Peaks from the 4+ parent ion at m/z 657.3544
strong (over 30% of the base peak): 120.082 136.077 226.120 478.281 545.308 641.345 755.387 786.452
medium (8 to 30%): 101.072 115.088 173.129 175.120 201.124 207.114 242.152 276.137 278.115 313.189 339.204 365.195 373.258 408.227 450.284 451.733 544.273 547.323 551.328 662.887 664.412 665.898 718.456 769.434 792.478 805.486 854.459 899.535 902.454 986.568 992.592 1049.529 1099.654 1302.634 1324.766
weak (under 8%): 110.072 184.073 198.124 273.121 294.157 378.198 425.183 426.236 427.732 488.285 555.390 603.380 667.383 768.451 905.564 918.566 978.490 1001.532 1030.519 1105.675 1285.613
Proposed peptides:
- HGVAIYNFQGSGAPQLSLQIGDVVR - 0.99
Formula: C117H184N34O35
Calculated mass: 2625.3663 Da
Mass error: +8.4 ppm
Intensity explained: 76%
Protein: Dedicator of cytokinesis protein 2 (DOCK2, Q92608)
Residues: 12-36
Residues whose order the peaks leave open: H1-V3, S11-A13, P14-Q15, Q19-I20
Annotated peaks: 101.072 imm(Q), 110.072 imm(H), 120.082 imm(F), 136.077 imm(Y), 173.129 internal LS-CO, 175.120 y1, 198.124 internal PQ-CO, 201.124 internal LS, 226.120 internal PQ, 242.152 internal QL, 273.121 internal QGS, 276.137 internal FQ, 278.115 internal YN, 294.157 b3, 339.204 internal PQL, 365.195 b4, 373.258 y3, 378.198 b7 2+, 425.183 internal YNF, 426.236 internal PQLS, 450.284 a5, 451.733 b8 2+, 478.281 b5, 488.285 y4, 544.273 b10 2+, 545.308 y5, 641.345 b6, 662.887 y12 2+, 667.383 internal PQLSLQ, 755.387 b7, 786.452 y7, 854.459 y17-NH3 2+, 899.535 y8, 902.454 b8, 986.568 y9, 1030.519 b9, 1099.654 y10, 1285.613 b13-NH3, 1302.634 b13, 1324.766 y12

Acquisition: The sample is from Homo sapiens. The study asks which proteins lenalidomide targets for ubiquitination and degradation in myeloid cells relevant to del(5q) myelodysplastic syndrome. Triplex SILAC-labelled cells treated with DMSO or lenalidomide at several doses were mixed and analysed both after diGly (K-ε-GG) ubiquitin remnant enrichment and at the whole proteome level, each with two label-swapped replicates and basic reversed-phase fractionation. Conditions of this sample: extract: whole proteome; method: triplex SILAC (light/medium/heavy), basic reversed-phase fractionation, Q Exactive; silac mix: light DMSO, medium lenalidomide 1 uM, heavy lenalidomide 10 uM; fraction: 22. Cleavage enzyme: trypsin. Peptide fragmentation: HCD.